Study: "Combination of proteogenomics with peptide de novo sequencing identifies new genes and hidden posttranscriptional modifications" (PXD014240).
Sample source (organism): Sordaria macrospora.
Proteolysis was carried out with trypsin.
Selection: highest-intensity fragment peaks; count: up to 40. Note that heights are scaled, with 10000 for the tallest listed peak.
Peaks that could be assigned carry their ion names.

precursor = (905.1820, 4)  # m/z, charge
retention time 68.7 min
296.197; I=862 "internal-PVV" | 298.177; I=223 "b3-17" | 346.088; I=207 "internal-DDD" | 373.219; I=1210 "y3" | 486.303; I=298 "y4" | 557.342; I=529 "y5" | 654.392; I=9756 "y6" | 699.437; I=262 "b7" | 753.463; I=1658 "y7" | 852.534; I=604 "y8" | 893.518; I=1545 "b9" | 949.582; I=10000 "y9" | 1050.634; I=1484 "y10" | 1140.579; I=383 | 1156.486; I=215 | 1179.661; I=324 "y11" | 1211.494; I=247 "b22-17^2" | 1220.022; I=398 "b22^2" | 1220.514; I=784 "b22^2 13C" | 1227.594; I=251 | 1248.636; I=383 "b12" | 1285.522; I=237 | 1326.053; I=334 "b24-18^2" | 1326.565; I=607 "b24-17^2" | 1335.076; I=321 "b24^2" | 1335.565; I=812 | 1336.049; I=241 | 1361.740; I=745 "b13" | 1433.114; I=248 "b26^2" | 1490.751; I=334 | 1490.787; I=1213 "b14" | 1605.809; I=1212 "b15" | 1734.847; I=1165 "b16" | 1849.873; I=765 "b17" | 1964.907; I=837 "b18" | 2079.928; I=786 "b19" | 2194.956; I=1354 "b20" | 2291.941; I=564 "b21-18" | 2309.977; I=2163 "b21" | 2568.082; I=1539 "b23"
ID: KSVASLLGHPEELEDEDDDDDEETPVVPALPTR 0.99
Calculated monoisotopic mass: 3616.6904 Da
Error: +2.3 ppm
Bonds covered: 21 of 32
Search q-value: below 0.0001
Neutral mass: 3616.699 Da